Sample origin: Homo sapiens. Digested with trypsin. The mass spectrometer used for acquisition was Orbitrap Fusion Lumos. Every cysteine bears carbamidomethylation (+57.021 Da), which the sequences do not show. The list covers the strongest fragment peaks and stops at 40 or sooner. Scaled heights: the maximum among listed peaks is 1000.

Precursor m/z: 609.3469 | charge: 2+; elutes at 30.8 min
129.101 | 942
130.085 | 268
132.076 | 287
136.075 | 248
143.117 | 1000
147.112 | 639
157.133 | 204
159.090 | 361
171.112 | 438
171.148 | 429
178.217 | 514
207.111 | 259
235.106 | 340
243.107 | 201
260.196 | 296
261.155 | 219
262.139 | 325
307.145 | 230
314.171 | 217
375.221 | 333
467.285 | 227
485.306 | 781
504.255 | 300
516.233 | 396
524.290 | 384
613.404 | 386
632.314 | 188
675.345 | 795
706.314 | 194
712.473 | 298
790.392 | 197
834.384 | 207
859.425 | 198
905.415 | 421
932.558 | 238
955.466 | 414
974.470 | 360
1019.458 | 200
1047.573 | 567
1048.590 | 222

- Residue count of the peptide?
  The peptide has 11 residues.

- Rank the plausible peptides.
  AVDGYVKPQIK
Match confidence: 99%
Alternatives: -

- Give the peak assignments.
  y1-H2O = 129.101, y1-NH3 = 130.085, imm(Y) = 136.075, a2 = 143.117, y1 = 147.112, b2 = 171.112, y2 = 260.196, y4 = 485.306, y9(2+) = 524.290, y5 = 613.404, y6 = 712.473, y8 = 932.558, y9 = 1047.573

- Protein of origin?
  Signal transducer and activator of transcription 5A (STAT5A, P42229), residues 690 to 700 (other genes whose proteins hold it: 1).

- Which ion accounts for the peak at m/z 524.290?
  The peak at m/z 524.290 is the ion y9(2+), which here means the last 9 residues (DGYVKPQIK), charge 2+.